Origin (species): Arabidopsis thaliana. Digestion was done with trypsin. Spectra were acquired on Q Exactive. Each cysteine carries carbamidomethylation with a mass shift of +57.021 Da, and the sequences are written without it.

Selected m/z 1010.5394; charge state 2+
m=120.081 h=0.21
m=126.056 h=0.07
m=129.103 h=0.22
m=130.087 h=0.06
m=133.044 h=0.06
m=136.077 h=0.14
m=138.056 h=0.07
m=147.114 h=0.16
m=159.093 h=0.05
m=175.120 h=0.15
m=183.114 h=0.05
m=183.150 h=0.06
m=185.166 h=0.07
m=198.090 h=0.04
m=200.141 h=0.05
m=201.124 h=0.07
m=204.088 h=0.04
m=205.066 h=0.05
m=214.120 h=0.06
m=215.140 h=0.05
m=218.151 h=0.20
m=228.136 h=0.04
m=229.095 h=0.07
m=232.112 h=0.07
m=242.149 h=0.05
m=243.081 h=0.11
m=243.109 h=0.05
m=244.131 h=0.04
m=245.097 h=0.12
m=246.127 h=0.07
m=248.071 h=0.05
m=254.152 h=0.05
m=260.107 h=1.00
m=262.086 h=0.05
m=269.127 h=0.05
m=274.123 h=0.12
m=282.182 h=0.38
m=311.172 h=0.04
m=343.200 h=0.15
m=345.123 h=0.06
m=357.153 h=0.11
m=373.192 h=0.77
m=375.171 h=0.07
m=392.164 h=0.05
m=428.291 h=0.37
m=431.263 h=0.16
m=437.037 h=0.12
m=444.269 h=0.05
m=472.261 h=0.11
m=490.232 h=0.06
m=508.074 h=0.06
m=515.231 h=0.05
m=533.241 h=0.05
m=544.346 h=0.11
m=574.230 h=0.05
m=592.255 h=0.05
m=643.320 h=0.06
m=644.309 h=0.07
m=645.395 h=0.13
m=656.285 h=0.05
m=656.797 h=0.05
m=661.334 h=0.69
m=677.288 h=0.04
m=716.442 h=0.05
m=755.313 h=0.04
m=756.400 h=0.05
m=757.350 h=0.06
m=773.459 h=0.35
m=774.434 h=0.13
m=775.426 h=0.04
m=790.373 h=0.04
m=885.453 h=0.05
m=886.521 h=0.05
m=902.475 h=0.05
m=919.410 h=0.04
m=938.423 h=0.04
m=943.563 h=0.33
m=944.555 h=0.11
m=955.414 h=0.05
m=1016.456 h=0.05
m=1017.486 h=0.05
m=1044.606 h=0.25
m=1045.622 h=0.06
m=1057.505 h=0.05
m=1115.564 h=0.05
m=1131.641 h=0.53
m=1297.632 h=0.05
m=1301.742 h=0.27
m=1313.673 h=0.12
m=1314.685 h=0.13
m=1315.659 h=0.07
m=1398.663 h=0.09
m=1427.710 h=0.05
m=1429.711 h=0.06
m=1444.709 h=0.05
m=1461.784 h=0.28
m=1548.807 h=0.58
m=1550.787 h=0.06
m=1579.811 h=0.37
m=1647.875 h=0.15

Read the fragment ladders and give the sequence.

Taking the precursor at m/z 1010.5394 with its charge of 2+, we get a neutral mass of 2019.064 Da.

The y ladder begins at 19.018 (water plus a proton) and is read from the C-terminus:
y1 147.114: +128.096 = K
y2 218.151: +71.037 = A
y4 431.263: +213.112 = possibly G + R, or N + V (order not shown)
y5 544.346: +113.083 = L/I
y6 645.395: +101.049 = T
y7 716.442: +71.047 = A
y8 773.459: +57.017 = G
y10 943.563: +170.104 = possibly A + V, or G + L/I (order not shown)
y11 1044.606: +101.043 = T
y12 1131.641: +87.035 = S
y14 1301.742: +170.101 = possibly A + V, or G + L/I (order not shown)
y15 1461.784: +160.042 = C(+57.02)
y16 1548.807: +87.023 = S
y17 1647.875: +99.068 = V
MH+ exceeds the last y ion by 372.20, corresponding to a gap of unknown composition

b ions: N-terminus first, starting mass one proton (1.007):
b2 260.107: +259.100 = possibly C(+57.02) + V, or M + Q (order not shown)
b3 373.192: +113.085 = L/I
b4 472.261: +99.069 = V

So far the sequence reads [259.100]LVSC[170.101]ST[170.104]GATL[213.112]AK, with masses in place of the unread parts. I and L are not distinguished.

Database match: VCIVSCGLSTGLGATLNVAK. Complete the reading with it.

VC[Carbamidomethyl] weighs 259.099, for the gap of 259.100.
GL weighs 170.106, for the gap of 170.101.
GL weighs 170.106, for the gap of 170.104.
NV weighs 213.111, for the gap of 213.112.
The whole peptide comes to 2019.049 Da, against 2019.064 measured.

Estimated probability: 99%
Annotated peaks: 147.11 [y_1+ +K], 218.15 [y_2+ +A], 431.26 [y_4+ +NV], 544.35 [y_5+ +L], 645.40 [y_6+ +T], 716.44 [y_7+ +A], 773.46 [y_8+ +G], 943.56 [y_10+ +GL], 1044.61 [y_11+ +T], 1131.64 [y_12+ +S], 1301.74 [y_14+ +GL], 1461.78 [y_15+ +C], 1548.81 [y_16+ +S], 1647.88 [y_17+ +V], 260.11 [b_2+ +VC], 373.19 [b_3+ +I], 472.26 [b_4+ +V], 129.10 [y_1-H2O+], 130.09 [y_1-NH3+], 200.14 [y_2-H2O+], 201.12 [y_2-NH3+], 232.11 [a_2+], 444.27 [a_4+], 214.12 [internal NV], 215.14 [internal TL], 228.14 [internal LN], 242.15 [internal LGA], 246.13 [internal CI-CO], 248.07 [internal SC], 274.12 [internal CI], 343.20 [internal LGAT], 133.04 [imm(C(cam))]